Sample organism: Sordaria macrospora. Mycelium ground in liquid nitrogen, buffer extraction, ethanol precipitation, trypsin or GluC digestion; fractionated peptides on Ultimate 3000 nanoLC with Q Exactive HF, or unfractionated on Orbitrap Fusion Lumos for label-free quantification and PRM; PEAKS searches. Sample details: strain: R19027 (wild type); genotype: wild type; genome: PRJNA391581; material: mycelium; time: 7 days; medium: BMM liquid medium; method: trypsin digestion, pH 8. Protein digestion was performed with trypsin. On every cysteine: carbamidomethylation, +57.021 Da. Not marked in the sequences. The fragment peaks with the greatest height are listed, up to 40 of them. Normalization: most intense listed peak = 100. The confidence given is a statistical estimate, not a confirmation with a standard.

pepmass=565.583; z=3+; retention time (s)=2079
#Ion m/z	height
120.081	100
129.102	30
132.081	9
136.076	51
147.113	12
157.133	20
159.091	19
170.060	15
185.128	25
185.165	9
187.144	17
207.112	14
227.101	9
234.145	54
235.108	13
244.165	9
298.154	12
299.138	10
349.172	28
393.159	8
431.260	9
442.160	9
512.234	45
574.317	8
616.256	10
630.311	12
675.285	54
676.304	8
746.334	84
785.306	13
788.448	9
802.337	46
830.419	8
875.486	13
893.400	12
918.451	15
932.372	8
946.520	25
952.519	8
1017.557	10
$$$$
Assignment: WKEENDFAYYDSK
Match probability: 99%
Alternatives: none
Calculated monoisotopic mass: 1693.7260 Da | Matched intensity: 64% | Backbone bonds with an ion: 6 of 12 | Species: Sordaria macrospora
Ions assigned: 147.113 y1, 234.145 y2, 349.172 y3, 512.234 y4, 746.334 y6, 893.400 y7, 802.337 b6, 129.102 y1-H2O, 298.154 b2-NH3, 785.306 b6-NH3, 393.159 b6-NH3²⁺, 932.372 b7-NH3, 207.112 int. AY-CO, 235.108 int. AY, 442.160 int. YYD, 120.081 imm. F, 136.076 imm. Y, 159.091 imm. W
Probable second peptide in the scan: LAASITLEQGK, 2+, precursor 565.82. Ions: 185.128 b2, 574.317 y5, 788.448 y7, 875.486 y8, 946.520 y9, 1017.557 y10